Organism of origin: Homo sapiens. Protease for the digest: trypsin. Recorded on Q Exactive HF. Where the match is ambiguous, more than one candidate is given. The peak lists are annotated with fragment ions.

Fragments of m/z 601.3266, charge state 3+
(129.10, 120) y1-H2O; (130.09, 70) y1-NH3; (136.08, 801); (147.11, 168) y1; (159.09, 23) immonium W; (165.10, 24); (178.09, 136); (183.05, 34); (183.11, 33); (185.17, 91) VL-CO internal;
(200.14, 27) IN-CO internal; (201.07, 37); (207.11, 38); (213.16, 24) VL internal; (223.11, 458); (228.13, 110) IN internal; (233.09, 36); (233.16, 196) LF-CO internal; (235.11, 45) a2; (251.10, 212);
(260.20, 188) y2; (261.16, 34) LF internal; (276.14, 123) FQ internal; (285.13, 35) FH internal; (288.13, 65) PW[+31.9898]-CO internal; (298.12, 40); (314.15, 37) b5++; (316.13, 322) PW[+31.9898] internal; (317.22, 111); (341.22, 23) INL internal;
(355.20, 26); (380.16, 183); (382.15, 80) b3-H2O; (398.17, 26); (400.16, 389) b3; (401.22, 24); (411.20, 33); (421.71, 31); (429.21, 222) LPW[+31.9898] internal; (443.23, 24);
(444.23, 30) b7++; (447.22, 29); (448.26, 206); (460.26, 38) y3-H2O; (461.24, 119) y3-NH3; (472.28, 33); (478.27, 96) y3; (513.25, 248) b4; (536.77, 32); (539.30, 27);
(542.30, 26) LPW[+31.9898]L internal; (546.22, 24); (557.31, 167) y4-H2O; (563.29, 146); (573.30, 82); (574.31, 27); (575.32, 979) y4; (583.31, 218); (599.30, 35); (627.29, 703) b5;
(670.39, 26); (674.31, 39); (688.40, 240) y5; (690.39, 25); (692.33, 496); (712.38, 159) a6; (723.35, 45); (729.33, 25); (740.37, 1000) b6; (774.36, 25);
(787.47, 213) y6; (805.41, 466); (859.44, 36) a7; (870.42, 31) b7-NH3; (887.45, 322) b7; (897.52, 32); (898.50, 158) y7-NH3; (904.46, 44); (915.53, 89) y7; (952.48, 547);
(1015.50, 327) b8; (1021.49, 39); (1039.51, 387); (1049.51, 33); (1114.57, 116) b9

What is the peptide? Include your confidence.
{"DFHINLFQVLPW[+31.9898]LK": "probable"}

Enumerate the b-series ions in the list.
b3, b4, b5, b6, b7, b8 and b9.

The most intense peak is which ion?
What appears at m/z 740.37 is b6, namely the first 6 residues (DFHINL), charge 1+.

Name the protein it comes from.
Complement factor B (CFB, P00751), residues 740 to 753.

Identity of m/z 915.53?
At m/z 915.53: y7, corresponding to the last 7 residues (QVLPWLK), charge 1+.